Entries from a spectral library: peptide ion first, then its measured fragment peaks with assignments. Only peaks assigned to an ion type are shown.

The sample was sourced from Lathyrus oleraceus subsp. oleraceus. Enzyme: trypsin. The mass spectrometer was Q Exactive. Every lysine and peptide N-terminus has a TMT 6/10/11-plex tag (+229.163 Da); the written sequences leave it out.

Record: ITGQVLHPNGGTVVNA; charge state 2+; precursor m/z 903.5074
-----
110.072 38 <immonium H>
172.072 2 <int NG>
184.108 3 <int PN-CO>
187.071 2 <y2-NH3>
204.097 4 <y2>
212.103 13 <int PN>
223.155 2 <int LH-CO>
229.093 2 <int NGG>
230.170 28 <intact tag>
235.119 6 <int HP>
251.150 2 <int LH>
269.125 9 <int PNG>
287.135 3 <int TGQ>
315.165 2 <int GGTV>
315.259 10 <a1>
326.146 8 <int PNGG>
330.140 2 <int NGGT>
343.254 17 <b1>
386.203 2 <int TGQV>
427.194 5 <int PNGGT>
444.302 8 <b2>
501.324 10 <b3>
526.262 6 <int PNGGTV>
538.330 2 <b8 2+>
601.387 17 <a4>
629.382 75 <b4>
700.455 19 <a5>
710.439 2 <b5-H2O>
728.450 92 <b5>
813.539 11 <a6>
828.424 2 <y9>
841.534 100 <b6>
950.598 18 <a7>
978.593 47 <b7>
1161.694 3 <a9>
1189.694 8 <b9>
1246.709 4 <b10>
1303.732 9 <b11>
1376.784 7 <a12>
1386.767 20 <b12-H2O>
1404.777 5 <b12>
-----
P(correct): 99%

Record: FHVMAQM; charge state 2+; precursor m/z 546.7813
-----
110.072 5 <immonium H>
150.058 4 <y1>
175.090 2 <int MA-CO>
200.103 3 <int AQ>
203.085 2 <int MA>
230.170 11 <intact tag>
260.106 8 <y2-H2O>
261.090 5 <y2-NH3>
349.243 7 <a1>
377.238 26 <b1>
486.302 30 <a2>
514.297 100 <b2>
585.371 11 <a3>
613.366 35 <b3>
744.407 12 <b4>
815.441 2 <b5>
-----
P(correct): 99%

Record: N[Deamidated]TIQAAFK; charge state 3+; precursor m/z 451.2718
-----
115.087 2 <int AA-CO>
120.081 32 <immonium F>
143.081 1 <int AA>
230.170 49 <intact tag>
262.176 2 <y2 2+>
345.197 68 <b1>
359.249 3 <y1-NH3>
376.275 80 <y1>
418.249 5 <a2>
428.233 15 <b2-H2O>
446.245 100 <b2>
523.344 65 <y2>
531.334 23 <a3>
541.318 5 <b3-H2O>
559.328 60 <b3>
594.381 20 <y3>
659.391 10 <a4>
665.419 13 <y4>
687.387 37 <b4>
730.428 3 <a5>
758.419 9 <b5>
776.455 3 <y5-NH3>
-----
P(correct): 99%